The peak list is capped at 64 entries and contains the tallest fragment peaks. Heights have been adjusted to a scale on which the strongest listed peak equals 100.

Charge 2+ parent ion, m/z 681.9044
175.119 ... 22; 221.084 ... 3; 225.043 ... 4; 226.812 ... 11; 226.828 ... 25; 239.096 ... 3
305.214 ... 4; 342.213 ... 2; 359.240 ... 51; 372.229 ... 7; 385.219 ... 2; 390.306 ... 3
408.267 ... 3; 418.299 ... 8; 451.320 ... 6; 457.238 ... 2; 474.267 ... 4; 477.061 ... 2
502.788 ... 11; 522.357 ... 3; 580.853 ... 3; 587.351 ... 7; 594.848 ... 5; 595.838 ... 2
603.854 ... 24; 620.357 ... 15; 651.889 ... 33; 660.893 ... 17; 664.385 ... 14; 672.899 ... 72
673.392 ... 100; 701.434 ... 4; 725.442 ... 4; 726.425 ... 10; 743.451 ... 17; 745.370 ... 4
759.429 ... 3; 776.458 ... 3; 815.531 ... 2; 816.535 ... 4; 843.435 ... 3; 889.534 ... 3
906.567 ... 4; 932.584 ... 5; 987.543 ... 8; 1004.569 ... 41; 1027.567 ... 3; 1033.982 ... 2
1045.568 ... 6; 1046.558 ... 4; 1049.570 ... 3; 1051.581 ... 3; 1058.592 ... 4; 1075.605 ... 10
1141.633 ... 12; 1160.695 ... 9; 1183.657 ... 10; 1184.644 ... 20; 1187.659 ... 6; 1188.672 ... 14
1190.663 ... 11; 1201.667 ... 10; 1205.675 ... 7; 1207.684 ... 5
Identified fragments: 175.12 y1 +R; 359.24 y3 +AI; 474.27 y4 +D; 587.35 y5 +L; 743.45 y6 +R; 372.23 y6^2; 418.30 b1 +[+304.2071]-L; 620.36 b3 +SD; 776.46 b4 +R; 889.53 b5 +L; 1004.57 b6 +D; 502.79 b6^2; 1075.61 b7 +A; 594.85 b8^2 +I; 342.21 y3-NH3; 457.24 y4-NH3; 725.44 y6-H2O; 726.43 y6-NH3; 759.43 b4-NH3; 987.54 b6-NH3; 390.31 a1; 672.90 prec-H2O^2; 673.39 prec-NH3^2; 385.22 int DRL; 305.21 tag ion
Sequence: [+304.2071]-LSDRLDAIR - 99%
Modified residues: a TMTpro tag on the N-terminus | Formula: C52[13C]7H104N16[15N]2O18 | Monoisotopic mass: 1361.7952 Da

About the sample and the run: Digestion enzyme: trypsin. Instrument | Orbitrap Fusion Lumos.